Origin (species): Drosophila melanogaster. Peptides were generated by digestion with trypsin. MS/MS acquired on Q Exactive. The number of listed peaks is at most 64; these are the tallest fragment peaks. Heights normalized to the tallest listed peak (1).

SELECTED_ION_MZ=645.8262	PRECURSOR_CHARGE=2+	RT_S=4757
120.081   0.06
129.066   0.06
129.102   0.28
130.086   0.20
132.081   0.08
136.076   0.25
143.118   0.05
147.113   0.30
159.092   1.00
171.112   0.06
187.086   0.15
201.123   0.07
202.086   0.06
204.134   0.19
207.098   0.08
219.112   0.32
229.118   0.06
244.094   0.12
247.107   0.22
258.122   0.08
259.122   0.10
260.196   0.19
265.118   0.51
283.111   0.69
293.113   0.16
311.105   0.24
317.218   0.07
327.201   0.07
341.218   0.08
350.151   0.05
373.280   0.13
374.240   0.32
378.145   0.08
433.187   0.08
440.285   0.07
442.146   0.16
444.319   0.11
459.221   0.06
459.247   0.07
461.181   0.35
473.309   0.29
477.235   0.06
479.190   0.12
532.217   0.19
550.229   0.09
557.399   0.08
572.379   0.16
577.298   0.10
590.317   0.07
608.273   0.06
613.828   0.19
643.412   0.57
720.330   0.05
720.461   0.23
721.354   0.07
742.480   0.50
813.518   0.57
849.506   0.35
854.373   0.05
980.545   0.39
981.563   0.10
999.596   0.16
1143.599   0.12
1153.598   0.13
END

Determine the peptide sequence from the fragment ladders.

Neutral precursor mass: 1289.638 Da, from m/z 645.8262 at charge 2+.

y ions, from the C-terminus, starting at water plus a proton (19.018):
y1 147.113: +128.095 = K
y2 260.196: +113.083 = L/I
y3 373.280: +113.084 = L/I
y4 444.319: +71.039 = A
y5 557.399: +113.080 = L/I
y6 720.461: +163.062 = Y
y7 849.506: +129.045 = E
y8 980.545: +131.039 = M
y9 1143.599: +163.054 = Y
Delta (MH+ - last y): 147.05 = M(+15.99)

The b ions, taken from the N-terminus, build up from a proton (1.007):
b2 311.105: +310.098 = tentatively M(+15.99) + Y, order unknown
b3 442.146: +131.041 = M

The matching peptide is M[Oxidation]YMEYLALIK; 1289.640 Da is its calculated mass. Caveat: nothing in these steps tells L from I.

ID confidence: high, 99%
Peak assignments: 147.113 y1 +K; 260.196 y2 +I; 373.280 y3 +L; 444.319 y4 +A; 557.399 y5 +L; 720.461 y6 +Y; 849.506 y7 +E; 980.545 y8 +M; 1143.599 y9 +Y; 311.105 b2 +M[Oxidation]Y; 442.146 b3 +M; 129.102 y1-H2O; 130.086 y1-NH3; 247.107 b2-CH4SO; 378.145 b3-CH4SO; 854.373 b7-CH4SO; 283.111 a2; 613.828 parent-CH4SO++; 477.235 internal-EYLA; 136.076 immonium Y
Apparently also in the isolation window: EYWAVAVVGLGK (2+), giving 204.134 y2; 293.113 b2; 317.218 y3; 374.240 y4; 473.309 y5; 479.190 b3; 550.229 b4; 572.379 y6; 643.412 y7; 720.330 b6; 742.480 y8; 813.518 y9; 999.596 y10